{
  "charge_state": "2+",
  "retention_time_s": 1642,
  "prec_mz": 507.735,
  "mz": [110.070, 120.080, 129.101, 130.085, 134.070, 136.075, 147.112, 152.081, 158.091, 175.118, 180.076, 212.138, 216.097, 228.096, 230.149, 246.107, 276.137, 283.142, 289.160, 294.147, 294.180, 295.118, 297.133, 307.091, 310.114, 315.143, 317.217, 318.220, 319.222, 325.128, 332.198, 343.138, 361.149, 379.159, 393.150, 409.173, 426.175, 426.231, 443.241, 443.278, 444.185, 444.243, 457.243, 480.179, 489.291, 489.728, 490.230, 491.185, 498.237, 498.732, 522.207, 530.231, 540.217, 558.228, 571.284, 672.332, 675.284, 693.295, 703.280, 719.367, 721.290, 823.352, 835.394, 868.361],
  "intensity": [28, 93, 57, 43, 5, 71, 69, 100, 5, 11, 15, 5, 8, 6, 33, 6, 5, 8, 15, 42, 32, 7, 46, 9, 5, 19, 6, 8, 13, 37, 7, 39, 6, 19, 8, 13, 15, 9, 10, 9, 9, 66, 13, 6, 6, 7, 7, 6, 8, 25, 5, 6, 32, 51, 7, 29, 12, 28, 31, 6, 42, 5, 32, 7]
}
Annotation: 147.112 is y1 | 294.180 is y2 | 457.243 is y3 | 571.284 is y4 | 672.332 is y5 | 835.394 is y6 | 180.076 is b1 | 343.138 is b2 | 444.185 is b3 | 558.228 is b4 | 721.290 is b5 | 361.149 is b5^2 | 868.361 is b6 | 129.101 is y1-H2O | 130.085 is y1-NH3 | 325.128 is b2-H2O | 426.175 is b3-H2O | 540.217 is b4-H2O | 703.280 is b5-H2O | 152.081 is a1 | 315.143 is a2 | 530.231 is a4 | 693.295 is a5 | 498.732 is parent-H2O^2 | 216.097 is internal TN | 379.159 is internal YTN | 110.070 is H immonium | 120.080 is F immonium | 136.075 is Y immonium
Potential peptides:
1. [Acetyl]-HYTNYFK | very likely, 90%
Mods: acetylation on the N-terminus
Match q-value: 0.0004
From protein: tRNA-dihydrouridine synthase (Fjoh_1074, A5FL15)
Neutral mass: 1013.455 Da
Residues the ladder does not order: none

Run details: The sample originates from Flavobacterium johnsoniae UW101. Recorded for this sample: strain: UW101; material: soluble fraction; extract: SDS-PAGE gel bands, trypsin digest. Digestion protease: trypsin. The instrument in this experiment was Orbitrap Fusion Lumos.